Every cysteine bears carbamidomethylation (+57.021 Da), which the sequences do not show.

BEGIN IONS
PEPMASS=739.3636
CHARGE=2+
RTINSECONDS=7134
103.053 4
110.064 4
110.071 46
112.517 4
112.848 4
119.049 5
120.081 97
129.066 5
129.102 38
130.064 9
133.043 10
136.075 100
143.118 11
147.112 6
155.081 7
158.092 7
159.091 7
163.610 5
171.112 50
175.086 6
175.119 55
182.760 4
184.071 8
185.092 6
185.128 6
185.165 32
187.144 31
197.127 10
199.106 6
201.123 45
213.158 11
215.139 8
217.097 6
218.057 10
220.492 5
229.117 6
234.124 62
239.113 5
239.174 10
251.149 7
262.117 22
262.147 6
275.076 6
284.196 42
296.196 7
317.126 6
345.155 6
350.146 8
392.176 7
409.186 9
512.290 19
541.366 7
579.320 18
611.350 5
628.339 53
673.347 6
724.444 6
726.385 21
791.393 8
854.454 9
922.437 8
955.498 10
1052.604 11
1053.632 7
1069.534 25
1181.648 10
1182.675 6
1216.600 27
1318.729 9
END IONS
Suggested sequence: NFFNTQFGSLFR
Reliability: 99%
Modifications: none
Monoisotopic mass: 1476.7150 Da
Error: -1.6 ppm
Protein match: 5'-nucleotidase domain containing 3 (NT5DC3, A0ABI7Z413)
Residues: 467-478
Organism: Felis catus
Residues whose order the peaks leave open: N1-F2, G8-F11
Ions assigned: y1 = 175.119, y5 = 579.320, y6 = 726.385, y7 = 854.454, y8 = 955.498, y9 = 1069.534, y10 = 1216.600, b2 = 262.117, b3 = 409.186, y1-NH3 = 158.092, y11-H2O²⁺ = 673.347, a2 = 234.124, imm. F = 120.081

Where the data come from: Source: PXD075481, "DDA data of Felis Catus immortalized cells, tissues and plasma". The sample was prepared from Felis catus. Sample conditions: material: brain tissue; health: healthy. Digestion protease: trypsin. Fragment spectra were generated by HCD and measured on Q Exactive HF.